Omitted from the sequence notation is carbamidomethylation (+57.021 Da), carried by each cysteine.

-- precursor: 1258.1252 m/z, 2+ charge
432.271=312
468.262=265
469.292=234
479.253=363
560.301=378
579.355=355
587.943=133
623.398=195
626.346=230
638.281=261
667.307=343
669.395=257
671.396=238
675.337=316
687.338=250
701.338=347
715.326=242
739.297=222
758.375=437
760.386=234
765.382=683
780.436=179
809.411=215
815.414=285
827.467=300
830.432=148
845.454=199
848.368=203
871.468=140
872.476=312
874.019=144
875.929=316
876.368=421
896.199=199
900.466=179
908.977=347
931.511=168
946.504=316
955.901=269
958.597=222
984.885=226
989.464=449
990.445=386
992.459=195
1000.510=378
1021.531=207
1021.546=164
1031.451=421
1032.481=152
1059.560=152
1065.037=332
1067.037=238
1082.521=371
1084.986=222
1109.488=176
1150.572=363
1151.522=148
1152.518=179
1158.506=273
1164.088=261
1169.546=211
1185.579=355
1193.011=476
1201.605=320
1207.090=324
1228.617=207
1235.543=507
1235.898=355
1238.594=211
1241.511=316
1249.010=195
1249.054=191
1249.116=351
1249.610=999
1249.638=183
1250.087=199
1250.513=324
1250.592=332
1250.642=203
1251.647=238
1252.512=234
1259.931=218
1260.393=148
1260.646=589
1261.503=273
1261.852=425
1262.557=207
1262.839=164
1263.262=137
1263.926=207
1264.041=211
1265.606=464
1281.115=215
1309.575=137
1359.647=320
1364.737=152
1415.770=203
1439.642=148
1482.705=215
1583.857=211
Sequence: NTFDFNHIYILHELAQPSAER
Assignment confidence: confident
Alternatives: none in contention
PTMs: none
Precursor error: +2.7 ppm
Share of listed intensity explained: 19%
Cleavages seen: 10 of 20
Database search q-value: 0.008
Neutral mass: 2514.236 Da
Annotated peaks: 1249.61 is precursor-NH3++, 1265.61 is b10, 989.46 is b8, 758.38 is y7, 876.37 is b7, 1000.51 is y9, 1150.57 is y19++, 1249.12 is precursor-H2O++, 687.34 is y6, 1251.65 is y11 iso1, 739.30 is b6, 848.37 is a7, 1250.64 is y11, 1152.52 is b9, 871.47 is y8

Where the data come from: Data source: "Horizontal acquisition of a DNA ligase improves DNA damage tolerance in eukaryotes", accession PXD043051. Sample from Adineta vaga. Experimental condition: material: whole animal soluble protein extract. Proteolysis: trypsin. Run on timsTOF Pro.